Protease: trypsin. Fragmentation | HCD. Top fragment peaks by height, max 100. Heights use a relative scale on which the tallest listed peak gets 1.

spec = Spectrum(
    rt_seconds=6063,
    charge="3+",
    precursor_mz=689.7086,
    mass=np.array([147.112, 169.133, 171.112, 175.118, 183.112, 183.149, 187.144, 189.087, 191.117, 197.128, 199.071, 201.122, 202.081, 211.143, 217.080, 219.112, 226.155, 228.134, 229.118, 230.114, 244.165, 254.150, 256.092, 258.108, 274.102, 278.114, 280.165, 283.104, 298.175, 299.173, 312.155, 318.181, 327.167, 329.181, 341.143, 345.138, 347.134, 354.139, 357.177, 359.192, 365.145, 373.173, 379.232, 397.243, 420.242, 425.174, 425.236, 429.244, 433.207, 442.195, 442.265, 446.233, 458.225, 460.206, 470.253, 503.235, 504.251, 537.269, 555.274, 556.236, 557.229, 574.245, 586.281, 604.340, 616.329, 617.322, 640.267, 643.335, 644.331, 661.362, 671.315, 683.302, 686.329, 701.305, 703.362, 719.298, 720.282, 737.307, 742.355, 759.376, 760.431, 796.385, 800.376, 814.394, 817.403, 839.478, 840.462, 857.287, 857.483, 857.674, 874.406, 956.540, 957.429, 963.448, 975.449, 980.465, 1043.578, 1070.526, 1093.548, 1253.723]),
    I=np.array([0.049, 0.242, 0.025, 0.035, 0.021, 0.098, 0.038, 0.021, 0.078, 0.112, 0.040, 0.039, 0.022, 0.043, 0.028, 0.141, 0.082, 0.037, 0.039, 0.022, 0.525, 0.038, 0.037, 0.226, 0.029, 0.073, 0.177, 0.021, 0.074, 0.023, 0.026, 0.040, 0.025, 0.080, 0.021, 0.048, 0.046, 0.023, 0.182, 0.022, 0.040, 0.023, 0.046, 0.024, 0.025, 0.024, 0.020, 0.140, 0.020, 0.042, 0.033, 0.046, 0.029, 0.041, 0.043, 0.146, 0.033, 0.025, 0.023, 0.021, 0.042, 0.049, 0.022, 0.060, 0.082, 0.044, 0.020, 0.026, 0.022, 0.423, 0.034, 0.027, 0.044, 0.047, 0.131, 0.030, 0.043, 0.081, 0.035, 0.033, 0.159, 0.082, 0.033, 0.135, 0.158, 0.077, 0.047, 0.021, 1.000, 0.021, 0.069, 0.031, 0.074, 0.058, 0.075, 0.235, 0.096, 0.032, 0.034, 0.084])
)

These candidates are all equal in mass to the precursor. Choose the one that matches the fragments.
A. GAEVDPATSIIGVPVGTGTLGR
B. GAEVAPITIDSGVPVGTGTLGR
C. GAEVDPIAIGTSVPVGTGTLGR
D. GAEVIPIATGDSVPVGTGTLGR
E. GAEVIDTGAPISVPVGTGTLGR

Candidate E, GAEVIDTGAPISVPVGTGTLGR. The matched b and y ions number 9 for A, 9 for B, 10 for C, 11 for D and 13 for E.

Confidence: 99%
Identified fragments:
mz,ion
857.483,y9
661.362,y7
258.108,b3
357.177,b4
280.165,internal PIS-H2O
760.431,y8
429.244,y9²⁺
814.394,b9
1043.578,y11
1253.723,y13
796.385,b9-H2O
329.181,a4
839.478,y9-H2O
298.175,internal PIS
604.340,y6
345.138,internal DTGA
840.462,y9-NH3
686.329,b7
254.150,internal PVG
256.092,internal DTG-H2O
175.118,y1
1093.548,b12-H2O
956.540,y10
274.102,internal DTG
420.242,y9-H2O²⁺
327.167,internal TGAP
397.243,internal PISV
644.331,y7-NH3
230.114,a3